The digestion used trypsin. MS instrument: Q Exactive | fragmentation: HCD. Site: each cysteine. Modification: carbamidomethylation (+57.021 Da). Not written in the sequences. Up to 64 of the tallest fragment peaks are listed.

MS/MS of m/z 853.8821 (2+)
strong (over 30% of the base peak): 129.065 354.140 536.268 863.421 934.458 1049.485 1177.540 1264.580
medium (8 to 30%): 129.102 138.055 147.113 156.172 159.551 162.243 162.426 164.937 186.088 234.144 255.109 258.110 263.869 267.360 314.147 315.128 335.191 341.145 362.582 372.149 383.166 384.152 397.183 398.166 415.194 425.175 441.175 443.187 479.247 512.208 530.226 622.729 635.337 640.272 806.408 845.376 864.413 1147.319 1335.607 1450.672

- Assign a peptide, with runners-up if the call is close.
  GAEGGASGADAGGNVGGSTSK
Posterior probability: 99%
Not ruled out: -

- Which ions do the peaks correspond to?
  147.113 is y1, 234.144 is y2, 335.191 is y3, 479.247 is y5, 536.268 is y6, 635.337 is y7, 806.408 is y9, 863.421 is y10, 934.458 is y11, 1049.485 is y12, 1177.540 is y14, 1264.580 is y15, 1335.607 is y16, 129.065 is b2, 258.110 is b3, 315.128 is b4, 372.149 is b5, 443.187 is b6, 530.226 is b7, 129.102 is y1-H2O, 354.140 is b5-H2O, 425.175 is b6-H2O, 512.208 is b7-H2O, 640.272 is b9-H2O, 415.194 is a6, 845.376 is p-NH3++, 186.088 is GGA internal

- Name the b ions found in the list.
  b2, b3, b4, b5, b6 and b7.

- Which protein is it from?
  Signal recognition particle 19 kDa protein (TRIADDRAFT_22815, B3RS35, Trichoplax adhaerens), residues 122 to 142.

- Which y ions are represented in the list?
  y1, y2, y3, y5, y6, y7, y9, y10, y11, y12, y14, y15 and y16.